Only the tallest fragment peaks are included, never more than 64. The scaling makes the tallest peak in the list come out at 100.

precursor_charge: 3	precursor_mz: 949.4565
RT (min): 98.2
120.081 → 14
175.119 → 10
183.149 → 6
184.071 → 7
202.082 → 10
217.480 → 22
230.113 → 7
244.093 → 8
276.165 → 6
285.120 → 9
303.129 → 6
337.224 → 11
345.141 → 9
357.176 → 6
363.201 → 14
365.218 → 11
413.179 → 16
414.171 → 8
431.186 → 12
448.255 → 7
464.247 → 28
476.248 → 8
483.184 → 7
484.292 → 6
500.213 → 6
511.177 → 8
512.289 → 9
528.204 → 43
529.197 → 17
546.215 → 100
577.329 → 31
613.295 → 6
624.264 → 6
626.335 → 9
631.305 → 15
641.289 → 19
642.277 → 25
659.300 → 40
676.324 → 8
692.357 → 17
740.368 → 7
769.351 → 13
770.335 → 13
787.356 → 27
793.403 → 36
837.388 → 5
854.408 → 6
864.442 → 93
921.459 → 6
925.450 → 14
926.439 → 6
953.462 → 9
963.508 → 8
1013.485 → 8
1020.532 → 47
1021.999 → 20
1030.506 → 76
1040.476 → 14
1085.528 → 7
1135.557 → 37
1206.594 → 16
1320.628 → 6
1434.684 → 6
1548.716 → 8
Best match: [Carbamidomethyl]-SGTQDIQPGPLFNNNADGVATDITSTR (confidence 75%)
Peak assignments:
b5: 546.215
y8: 864.442
y20(2+): 1030.506
y10: 1020.532
b5-H2O: 528.204
b6: 659.300
y11: 1135.557
y7: 793.403
y5: 577.329
y4: 464.247
b7: 787.356
b6-NH3: 642.277
y20-NH3(2+): 1021.999
b6-H2O: 641.289
y6: 692.357
y12: 1206.594
b4-H2O: 413.179
a6: 631.305
Imm-F: 120.081
y3: 363.201
b7-H2O: 769.351
b7-NH3: 770.335
b4: 431.186
int(PGPL): 365.218
b2: 202.082
y1: 175.119
y18(2+): 953.462
b3-H2O: 285.120
int(PGPLF): 512.289
int(TQD): 345.141
y15: 1548.716
y9: 963.508
int(NNNA): 414.171
int(QD): 244.093
int(TQ): 230.113
y21-H2O(2+): 1085.528
b2-H2O: 184.071
y13: 1320.628
y2: 276.165
int(QDI): 357.176
y14: 1434.684
b3: 303.129

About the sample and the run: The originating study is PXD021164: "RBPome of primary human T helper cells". The biological material was derived from Homo sapiens. Sample details: material: CD4+ T helper cells (TH0 culture); treatment: UV crosslinking; extract: oligo-dT RNA interactome capture eluate, RNase treated. Proteins were subjected to digestion with trypsin. MS instrument: Q Exactive HF | fragmentation: HCD.